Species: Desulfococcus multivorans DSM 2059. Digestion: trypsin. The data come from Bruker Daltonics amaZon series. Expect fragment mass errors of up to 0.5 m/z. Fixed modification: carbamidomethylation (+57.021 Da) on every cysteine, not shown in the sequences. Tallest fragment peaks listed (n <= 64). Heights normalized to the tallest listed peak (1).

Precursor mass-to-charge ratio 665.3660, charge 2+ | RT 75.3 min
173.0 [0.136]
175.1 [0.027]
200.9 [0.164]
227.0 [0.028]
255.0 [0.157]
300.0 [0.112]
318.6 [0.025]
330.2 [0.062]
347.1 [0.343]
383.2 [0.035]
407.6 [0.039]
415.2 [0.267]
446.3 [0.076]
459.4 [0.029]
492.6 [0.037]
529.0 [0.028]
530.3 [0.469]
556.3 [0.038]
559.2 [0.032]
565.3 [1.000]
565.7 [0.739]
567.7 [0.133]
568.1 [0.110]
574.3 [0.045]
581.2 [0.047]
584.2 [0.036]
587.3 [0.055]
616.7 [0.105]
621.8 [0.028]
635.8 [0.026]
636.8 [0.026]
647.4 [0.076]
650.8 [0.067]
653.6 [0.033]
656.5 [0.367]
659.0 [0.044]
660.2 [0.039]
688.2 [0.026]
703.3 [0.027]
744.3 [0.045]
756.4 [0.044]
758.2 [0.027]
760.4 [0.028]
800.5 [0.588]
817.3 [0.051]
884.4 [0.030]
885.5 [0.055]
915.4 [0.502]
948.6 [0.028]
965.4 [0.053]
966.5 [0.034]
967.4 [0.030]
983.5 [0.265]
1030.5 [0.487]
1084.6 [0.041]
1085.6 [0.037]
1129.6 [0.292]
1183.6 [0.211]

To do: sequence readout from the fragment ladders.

The uncharged mass of the precursor at m/z 665.3660 (2+) is 1328.717 Da.

y series | from C-terminus | start H2O + H+ (19.018):
y 347.1: +328.1 = an open gap
y 446.3: +99.2 = V
y 574.3: +128.0 = K/Q
y 703.3: +129.0 = E
y 800.5: +97.2 = P
y 915.4: +114.9 = D
y 1030.5: +115.1 = D
y 1129.6: +99.1 = V
What remains between the final y ion and the whole peptide (MH+)? 200.1 = a gap, perhaps A + E, or L/I + S, or T + V

Here is the b series, read from the N-terminus and starting from a proton (1.007):
b 300.0: +299.0 = a gap, perhaps L/I + W
b 415.2: +115.2 = D
b 530.3: +115.1 = D
b 756.4: +226.1 = a gap, perhaps E + P, or L/I + L/I
b 884.4: +128.0 = K/Q
b 983.5: +99.1 = V
b 1084.6: +101.1 = T
b 1183.6: +99.0 = V
Delta mass, final b ion to full peptide (MH+ minus water): 128.1 = K/Q

From these steps alone: [gap 200.1]VDDPE(K/Q)VTV(K/Q).

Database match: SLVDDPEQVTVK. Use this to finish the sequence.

Gap 200.1 -> SL (200.116)
Whole peptide: calculated 1328.682 Da, measured 1328.717.

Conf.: 99%
Marked peaks: 565.3 y10++ | 800.5 y7 | 915.4 y8 | 1030.5 y9 | 530.3 b5 | 656.5 prec-H2O++ | 347.1 y3 | 1129.6 y10 | 415.2 b4 | 983.5 b9 | 1183.6 b11 | 300.0 b3 | 446.3 y4 | 330.2 y3-NH3 | 965.4 b9-H2O | 574.3 y5 | 756.4 b7 | 1084.6 b10 | 884.4 b8 | 621.8 y11++ | 703.3 y6